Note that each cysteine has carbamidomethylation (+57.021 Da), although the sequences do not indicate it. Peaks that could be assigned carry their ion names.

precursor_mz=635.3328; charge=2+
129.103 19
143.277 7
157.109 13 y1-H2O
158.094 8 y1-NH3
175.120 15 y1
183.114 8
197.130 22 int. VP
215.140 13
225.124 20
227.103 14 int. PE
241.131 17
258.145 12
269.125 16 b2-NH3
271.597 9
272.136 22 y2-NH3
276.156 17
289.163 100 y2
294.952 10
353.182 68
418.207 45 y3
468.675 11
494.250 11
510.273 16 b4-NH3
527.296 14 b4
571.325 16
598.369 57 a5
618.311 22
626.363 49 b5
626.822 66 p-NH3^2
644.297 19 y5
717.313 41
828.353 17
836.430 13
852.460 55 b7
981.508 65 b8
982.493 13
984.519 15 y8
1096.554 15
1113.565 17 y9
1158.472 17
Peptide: RELQVPEENR
Confidence: 99%
Competing matches: n/a
Modifications: none | Chemical formula: C52H88N18O19 | Theoretical neutral mass: 1268.6473 Da | Precursor mass error: +2.9 ppm | Explained intensity: 62% | Neutral mass: 1268.651 Da

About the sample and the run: The sample is from Homo sapiens. Protein digestion was performed with trypsin. The fragments were produced by HCD.